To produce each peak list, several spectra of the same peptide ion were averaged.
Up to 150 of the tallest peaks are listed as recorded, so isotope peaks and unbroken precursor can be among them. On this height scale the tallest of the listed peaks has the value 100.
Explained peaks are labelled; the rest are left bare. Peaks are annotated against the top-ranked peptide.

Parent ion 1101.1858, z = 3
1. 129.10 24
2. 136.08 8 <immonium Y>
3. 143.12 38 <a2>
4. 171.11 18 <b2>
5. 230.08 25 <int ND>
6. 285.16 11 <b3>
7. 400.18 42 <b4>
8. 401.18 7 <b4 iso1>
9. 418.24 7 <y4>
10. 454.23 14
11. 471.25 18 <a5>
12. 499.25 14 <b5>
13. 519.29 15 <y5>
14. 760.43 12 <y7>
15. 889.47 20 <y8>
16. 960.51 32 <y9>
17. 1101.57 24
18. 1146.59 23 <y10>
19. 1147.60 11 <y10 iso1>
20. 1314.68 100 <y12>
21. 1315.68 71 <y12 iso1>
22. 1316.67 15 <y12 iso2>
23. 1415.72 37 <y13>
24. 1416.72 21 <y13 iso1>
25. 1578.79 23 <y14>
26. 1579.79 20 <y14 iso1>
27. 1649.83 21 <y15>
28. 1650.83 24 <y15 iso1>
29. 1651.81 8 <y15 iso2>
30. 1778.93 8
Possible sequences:
  GLNDVNC(cam)ATSYDDVKAYTPAWAEQITGVSR (0.90)
Elemental formula: C142H217N39O50S | Protein's organism: Escherichia coli | Stretches of unproven order: G1-L2, N6-K15, P19-A20, Q24-I25, G27-R30

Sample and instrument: The sample was obtained from Escherichia coli. MS/MS fragmentation: HCD.